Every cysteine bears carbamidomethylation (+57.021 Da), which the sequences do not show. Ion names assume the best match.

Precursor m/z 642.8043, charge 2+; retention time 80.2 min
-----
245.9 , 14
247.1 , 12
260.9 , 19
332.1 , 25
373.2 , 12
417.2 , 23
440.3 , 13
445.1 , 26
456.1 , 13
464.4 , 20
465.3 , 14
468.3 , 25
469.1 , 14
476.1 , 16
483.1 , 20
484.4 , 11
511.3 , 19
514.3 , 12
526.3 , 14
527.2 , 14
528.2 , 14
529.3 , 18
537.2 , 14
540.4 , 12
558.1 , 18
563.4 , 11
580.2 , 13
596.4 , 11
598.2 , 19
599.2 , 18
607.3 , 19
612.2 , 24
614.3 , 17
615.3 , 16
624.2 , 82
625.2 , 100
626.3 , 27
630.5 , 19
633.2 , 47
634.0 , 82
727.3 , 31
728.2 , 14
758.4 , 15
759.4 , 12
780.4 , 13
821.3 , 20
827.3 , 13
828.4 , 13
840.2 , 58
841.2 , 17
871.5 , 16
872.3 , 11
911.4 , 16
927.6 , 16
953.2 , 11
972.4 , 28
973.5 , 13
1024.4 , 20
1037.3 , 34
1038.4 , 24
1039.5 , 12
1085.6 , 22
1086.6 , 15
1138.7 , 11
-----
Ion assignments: {"526.3": "y4+", "727.3": "y6+ +NS", "840.2": "y7+ +I", "953.2": "y8+ +I", "1024.4": "y9+ +A", "260.9": "b2+ +ME", "332.1": "b3+ +A", "445.1": "b4+ +I", "558.1": "b5+ +I", "872.3": "b8-H2O+", "634.0": "prec-H2O++", "728.2": "y6+ M+1", "841.2": "y7+ M+1"}
Best hit: MEAIINSMTM(ox)K 0.85; alternatively MEAIINSM(ox)TMK 0.10
Formula: C52H93N13O18S3
Theoretical neutral mass: 1283.5924 Da
Matched intensity: 25%
Bonds covered: 5 of 10
Organism: Escherichia coli

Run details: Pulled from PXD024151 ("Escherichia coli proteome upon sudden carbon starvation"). The analysed material came from Escherichia coli. The enzyme used for digestion was trypsin. Spectra were acquired by CID fragmentation; the instrument was LTQ Orbitrap Elite. Fragment m/z values are accurate only to about 0.5.